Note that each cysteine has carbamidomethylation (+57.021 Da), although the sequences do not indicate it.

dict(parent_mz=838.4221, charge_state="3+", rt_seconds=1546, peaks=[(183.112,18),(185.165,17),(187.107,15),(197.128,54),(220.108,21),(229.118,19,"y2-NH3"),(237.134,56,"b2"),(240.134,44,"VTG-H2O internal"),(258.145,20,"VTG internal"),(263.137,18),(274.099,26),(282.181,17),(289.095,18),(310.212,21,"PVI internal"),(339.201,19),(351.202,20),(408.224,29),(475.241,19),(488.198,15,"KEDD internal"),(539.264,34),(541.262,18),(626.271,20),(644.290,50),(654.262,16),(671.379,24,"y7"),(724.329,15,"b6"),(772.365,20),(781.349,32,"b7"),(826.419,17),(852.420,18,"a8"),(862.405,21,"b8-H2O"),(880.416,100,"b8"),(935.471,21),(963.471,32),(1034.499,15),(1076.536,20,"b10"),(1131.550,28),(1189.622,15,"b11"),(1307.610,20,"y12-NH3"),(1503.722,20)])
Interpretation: VHKEDDGVPVICQVEHPAVTGNL (good)
Modified residues: only the fixed ones
Formula: C108H173N31O36S
Calculated mass: 2512.2380 Da
Intensity explained: 43%
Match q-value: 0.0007
Organism: Homo sapiens

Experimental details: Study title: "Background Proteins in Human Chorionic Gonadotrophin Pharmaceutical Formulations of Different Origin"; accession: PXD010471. Organism(s): Homo sapiens. Protease for the digest: trypsin. MS2 spectra: HCD, acquired on Q Exactive.